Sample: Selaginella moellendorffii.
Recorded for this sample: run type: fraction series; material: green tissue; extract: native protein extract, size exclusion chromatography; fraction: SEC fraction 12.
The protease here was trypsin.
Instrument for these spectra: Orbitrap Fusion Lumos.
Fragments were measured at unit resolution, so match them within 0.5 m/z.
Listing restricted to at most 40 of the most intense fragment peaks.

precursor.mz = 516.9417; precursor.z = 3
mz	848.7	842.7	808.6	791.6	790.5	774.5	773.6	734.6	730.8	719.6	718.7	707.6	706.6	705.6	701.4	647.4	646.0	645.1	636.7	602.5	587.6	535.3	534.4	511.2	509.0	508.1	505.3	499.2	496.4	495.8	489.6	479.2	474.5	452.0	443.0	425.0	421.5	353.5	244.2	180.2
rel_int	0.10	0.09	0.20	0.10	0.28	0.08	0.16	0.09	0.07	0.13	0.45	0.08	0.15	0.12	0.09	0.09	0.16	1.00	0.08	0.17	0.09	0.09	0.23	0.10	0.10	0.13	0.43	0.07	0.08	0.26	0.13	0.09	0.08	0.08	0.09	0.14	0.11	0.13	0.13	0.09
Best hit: LM[Oxidation]DLIVNSLYSHK
Conf.: near certain, 99%
Mass error: +1.0 ppm
Share of listed intensity explained: 45%
Precursor neutral mass: 1547.803 Da
Stretches of unproven order: Y10-K13
Peaks accounted for:
y11^2	645.1
y12^2	718.7
y4	534.4
b5	602.5
y7^2	425.0
y7	848.7
precursor-18^3	511.2
y4 13C	535.3
y10^2	587.6
y6	734.6
y5	647.4
b6	701.4
b8-18^2	443.0
b8^2	452.0
y8^2	474.5